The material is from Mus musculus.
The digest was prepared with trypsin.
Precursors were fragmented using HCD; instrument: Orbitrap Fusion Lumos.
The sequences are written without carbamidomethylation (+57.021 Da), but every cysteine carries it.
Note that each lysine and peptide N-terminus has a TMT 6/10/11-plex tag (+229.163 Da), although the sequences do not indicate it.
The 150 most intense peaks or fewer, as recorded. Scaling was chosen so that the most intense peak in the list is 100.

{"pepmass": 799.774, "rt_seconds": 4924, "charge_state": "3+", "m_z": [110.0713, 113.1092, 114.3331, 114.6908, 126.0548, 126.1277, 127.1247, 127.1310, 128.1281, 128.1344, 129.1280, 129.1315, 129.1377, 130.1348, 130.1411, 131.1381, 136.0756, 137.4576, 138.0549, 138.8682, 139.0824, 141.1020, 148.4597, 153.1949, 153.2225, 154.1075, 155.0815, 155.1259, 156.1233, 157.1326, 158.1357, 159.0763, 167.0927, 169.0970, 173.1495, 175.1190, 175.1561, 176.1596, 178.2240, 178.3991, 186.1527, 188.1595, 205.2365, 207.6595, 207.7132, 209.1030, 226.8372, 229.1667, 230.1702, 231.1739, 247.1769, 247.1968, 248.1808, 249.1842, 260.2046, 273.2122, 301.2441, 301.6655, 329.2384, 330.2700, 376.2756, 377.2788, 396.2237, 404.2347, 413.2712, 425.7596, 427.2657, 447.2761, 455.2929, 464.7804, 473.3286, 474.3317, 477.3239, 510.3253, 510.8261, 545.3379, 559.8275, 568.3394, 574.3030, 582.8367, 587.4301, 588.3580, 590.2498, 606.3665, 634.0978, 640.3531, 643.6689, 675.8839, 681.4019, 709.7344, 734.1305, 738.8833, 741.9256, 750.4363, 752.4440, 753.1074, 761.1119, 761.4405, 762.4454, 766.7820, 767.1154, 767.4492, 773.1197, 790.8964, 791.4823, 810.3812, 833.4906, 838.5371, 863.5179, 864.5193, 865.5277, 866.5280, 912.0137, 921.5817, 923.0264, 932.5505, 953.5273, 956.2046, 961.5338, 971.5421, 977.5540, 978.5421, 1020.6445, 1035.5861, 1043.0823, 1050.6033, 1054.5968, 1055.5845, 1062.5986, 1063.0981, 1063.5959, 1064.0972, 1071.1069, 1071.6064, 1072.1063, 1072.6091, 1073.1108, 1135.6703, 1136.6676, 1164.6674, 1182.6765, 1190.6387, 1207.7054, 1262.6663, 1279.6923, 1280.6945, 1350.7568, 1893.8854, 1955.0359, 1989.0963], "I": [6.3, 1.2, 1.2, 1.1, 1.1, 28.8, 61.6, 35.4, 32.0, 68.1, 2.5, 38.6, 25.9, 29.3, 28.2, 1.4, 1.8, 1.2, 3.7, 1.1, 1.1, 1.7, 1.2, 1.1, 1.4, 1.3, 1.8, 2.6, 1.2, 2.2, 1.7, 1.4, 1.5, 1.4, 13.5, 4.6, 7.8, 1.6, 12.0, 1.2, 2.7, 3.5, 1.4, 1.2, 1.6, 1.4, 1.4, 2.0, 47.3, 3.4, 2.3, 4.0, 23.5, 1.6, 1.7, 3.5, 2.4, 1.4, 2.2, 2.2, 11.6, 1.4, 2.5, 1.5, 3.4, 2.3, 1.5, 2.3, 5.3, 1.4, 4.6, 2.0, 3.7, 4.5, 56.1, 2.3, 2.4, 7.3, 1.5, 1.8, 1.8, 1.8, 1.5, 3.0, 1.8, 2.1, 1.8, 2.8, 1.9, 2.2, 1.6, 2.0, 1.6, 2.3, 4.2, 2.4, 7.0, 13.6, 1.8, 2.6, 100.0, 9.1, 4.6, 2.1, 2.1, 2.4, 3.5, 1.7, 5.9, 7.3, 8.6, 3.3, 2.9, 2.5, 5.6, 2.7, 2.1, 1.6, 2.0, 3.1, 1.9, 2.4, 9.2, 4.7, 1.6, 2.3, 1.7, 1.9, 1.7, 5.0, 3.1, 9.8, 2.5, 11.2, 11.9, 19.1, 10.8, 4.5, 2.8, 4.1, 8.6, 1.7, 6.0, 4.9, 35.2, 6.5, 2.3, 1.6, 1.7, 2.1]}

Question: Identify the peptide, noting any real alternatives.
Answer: S(+79.97)RPLNAVSQDGKETK
Chance of being right: 0.99

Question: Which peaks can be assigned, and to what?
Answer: 767.12 p-H3PO4^3, 128.13 reporter, 127.12 reporter, 510.83 y5^2, 230.17 whole tag, 129.13 reporter, 127.13 reporter, 1279.69 b10-H3PO4, 128.13 reporter, 130.13 reporter, 126.13 reporter, 130.14 reporter, 129.14 reporter, 376.28 y1, 1020.64 y5, 767.45 p-H3PO4^3+i, 568.34 y6^2, 1280.69 b10-H3PO4+i, 923.03 y13^2, 455.29 b2-H3PO4, 1135.67 y6, 1164.67 b9-H3PO4, 477.32 y2, 231.17 whole tag+i, 606.37 y3, 912.01 b13-H3PO4^2, 1136.67 y6+i, 675.88 y8^2, 396.22 PLNA internal, 129.13 reporter, 559.83 y6-NH3^2, 425.76 b6-H3PO4^2, 1350.76 y8, 640.35 b10-H3PO4^2, 582.84 b9-H3PO4^2, 588.36 y3-H2O, 377.28 y1+i, 131.14 reporter